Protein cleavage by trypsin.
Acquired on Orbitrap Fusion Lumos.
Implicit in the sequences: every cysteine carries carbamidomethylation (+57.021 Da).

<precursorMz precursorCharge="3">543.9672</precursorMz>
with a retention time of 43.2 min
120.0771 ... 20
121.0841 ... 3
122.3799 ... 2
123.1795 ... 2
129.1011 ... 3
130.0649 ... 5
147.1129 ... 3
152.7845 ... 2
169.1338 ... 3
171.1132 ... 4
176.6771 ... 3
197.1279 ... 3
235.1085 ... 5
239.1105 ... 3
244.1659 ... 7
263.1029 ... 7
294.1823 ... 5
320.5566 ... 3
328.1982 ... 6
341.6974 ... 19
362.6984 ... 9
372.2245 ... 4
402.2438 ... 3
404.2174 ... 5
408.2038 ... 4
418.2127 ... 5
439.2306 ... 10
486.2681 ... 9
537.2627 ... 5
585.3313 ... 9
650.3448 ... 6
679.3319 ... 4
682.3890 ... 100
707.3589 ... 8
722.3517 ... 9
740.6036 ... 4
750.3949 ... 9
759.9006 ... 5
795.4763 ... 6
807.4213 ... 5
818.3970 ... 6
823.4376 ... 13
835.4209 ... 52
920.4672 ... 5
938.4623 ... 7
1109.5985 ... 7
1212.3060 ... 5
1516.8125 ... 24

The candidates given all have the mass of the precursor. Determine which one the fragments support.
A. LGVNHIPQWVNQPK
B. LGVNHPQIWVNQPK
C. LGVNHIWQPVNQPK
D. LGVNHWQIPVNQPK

Candidate D.

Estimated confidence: 0.99
Annotated peaks:
129.1011 y1-H2O
147.1129 y1
169.1338 internal PV-CO
171.1132 b2
197.1279 internal PV
244.1659 y2
341.6974 y6++
372.2245 y3
418.2127 b7++
439.2306 internal PVNQ
486.2681 y4
585.3313 y5
682.3890 y6
707.3589 b6
750.3949 y13-NH3++
795.4763 y7
807.4213 a7
818.3970 b7-NH3
835.4209 b7
1516.8125 y13